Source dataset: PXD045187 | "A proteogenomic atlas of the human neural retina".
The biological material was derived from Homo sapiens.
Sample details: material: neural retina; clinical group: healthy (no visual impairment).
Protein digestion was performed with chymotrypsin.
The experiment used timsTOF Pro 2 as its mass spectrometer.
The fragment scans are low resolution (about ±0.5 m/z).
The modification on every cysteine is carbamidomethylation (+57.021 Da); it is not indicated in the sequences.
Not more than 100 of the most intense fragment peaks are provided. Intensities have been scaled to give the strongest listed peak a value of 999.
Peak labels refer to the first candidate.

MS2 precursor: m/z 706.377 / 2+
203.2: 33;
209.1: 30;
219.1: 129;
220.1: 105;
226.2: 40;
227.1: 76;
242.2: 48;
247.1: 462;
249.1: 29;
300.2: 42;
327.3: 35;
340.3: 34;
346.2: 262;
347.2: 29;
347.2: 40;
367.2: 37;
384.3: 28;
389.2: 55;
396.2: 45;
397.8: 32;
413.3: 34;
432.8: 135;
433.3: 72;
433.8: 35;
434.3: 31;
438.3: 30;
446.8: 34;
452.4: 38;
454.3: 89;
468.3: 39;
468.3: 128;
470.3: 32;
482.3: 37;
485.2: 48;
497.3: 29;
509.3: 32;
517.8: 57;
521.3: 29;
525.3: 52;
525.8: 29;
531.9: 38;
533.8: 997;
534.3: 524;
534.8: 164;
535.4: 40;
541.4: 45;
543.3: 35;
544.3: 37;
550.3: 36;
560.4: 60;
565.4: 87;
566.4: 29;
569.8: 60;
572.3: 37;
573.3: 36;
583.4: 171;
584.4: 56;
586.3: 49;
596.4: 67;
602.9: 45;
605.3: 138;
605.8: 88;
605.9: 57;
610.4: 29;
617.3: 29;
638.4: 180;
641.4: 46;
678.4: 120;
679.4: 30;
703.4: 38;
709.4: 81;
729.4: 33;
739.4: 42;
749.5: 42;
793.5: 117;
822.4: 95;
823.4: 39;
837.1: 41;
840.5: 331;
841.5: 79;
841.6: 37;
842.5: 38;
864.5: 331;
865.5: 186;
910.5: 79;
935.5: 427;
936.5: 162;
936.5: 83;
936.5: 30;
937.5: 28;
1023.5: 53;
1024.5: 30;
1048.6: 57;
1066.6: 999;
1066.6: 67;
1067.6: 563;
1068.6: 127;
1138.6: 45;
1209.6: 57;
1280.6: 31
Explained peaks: y2+ at 203.2 | a2+ at 219.1 | b2+ at 247.1 | b3+ at 346.2 | y4+ at 389.2 | y10++ at 533.8 | a5+ at 544.3 | b5+ at 572.3 | y11++ at 583.4 | b11++ at 605.3 | y8-H2O+ at 822.4 | y8+ at 840.5 | y8+ isotope at 841.5 | b8+ at 910.5 | b9+ at 1023.5 | b9+ isotope at 1024.5 | y10-H2O+ at 1048.6 | y10+ at 1066.6 | b10+ at 1138.6 | b11+ at 1209.6 | b12+ at 1280.6
Top hit: DMVPEPKIIDAAL
Confidence in the match: confident, 99%
Chemical formula: C63H106N14O20S
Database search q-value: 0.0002
Protein: Cytochrome c oxidase subunit 5A, mitochondrial (COX5A, P20674)
Neutral mass: 1410.739 Da
Stretches of unproven order: D1-M2, P4-E5, P6-I8